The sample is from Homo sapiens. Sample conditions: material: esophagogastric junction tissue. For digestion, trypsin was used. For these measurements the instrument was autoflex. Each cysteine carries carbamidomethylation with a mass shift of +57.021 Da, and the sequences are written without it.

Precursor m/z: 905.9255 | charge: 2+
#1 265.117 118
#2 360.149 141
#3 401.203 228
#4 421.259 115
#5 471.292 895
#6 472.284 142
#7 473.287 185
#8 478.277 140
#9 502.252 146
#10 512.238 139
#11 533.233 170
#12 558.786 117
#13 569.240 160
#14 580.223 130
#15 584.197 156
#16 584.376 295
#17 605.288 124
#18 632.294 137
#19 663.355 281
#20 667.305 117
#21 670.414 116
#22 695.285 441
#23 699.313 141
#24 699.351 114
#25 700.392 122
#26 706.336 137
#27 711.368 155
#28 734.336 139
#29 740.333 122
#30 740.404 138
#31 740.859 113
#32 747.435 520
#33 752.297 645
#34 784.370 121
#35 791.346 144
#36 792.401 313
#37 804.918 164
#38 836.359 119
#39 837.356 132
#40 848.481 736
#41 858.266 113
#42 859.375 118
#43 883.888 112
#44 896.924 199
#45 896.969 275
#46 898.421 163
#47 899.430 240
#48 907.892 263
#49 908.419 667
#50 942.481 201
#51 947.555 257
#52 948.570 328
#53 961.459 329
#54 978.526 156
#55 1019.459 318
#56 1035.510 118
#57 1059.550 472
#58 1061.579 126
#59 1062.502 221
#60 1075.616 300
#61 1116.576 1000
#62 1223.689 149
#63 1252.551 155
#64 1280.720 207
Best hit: SGVQCYGPGIEGQGVFR
Match probability: 0.85
Modified residues: only the fixed ones; Precursor mass error: -5.7 ppm; Share of listed intensity explained: 28%; Bonds covered: 7 of 16; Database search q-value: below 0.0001
What each peak is:
* 421.259 = y3+
* 478.277 = y4+
* 663.355 = y6+
* 792.401 = y7+
* 1059.550 = y10+
* 1116.576 = y11+
* 558.786 = y11++
* 784.370 = y14++
* 695.285 = b6+
* 752.297 = b7+
* 1019.459 = b10+
* 896.924 = precursor-H2O++